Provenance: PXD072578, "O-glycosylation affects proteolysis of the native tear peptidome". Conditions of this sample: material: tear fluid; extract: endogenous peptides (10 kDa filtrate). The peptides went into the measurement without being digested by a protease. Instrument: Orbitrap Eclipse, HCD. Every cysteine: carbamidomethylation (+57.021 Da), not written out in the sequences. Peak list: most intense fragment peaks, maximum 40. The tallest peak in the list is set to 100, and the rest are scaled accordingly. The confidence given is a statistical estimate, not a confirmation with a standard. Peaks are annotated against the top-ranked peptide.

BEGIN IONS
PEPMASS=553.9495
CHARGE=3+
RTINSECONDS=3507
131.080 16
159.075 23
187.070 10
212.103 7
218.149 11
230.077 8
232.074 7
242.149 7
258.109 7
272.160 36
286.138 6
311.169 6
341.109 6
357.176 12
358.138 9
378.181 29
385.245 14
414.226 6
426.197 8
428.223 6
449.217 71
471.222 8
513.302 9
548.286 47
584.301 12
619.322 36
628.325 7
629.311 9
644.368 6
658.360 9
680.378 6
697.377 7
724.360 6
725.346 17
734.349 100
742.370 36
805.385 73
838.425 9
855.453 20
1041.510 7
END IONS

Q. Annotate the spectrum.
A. 734.35: y7 | 805.39: y8 | 449.22: y4 | 548.29: y5 | 272.16: b3 | 619.32: y6 | 742.37: b7 | 378.18: y3 | 159.08: b2 | 855.45: b8 | 725.35: b7-NH3 | 131.08: a2 | 385.25: b4 | 357.18: int LQD | 218.15: y2 | 187.07: int AD | 838.43: b8-NH3 | 513.30: b5 | 471.22: int LQDN | 230.08: int DN | 242.15: int LQ | 1041.51: b10 | 258.11: int ADA | 628.33: b6 | 232.07: int AC | 724.36: b7-H2O | 286.14: int DAV

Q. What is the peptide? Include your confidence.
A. SALLQDNIADAVACAK
Certainty: almost certain, 99%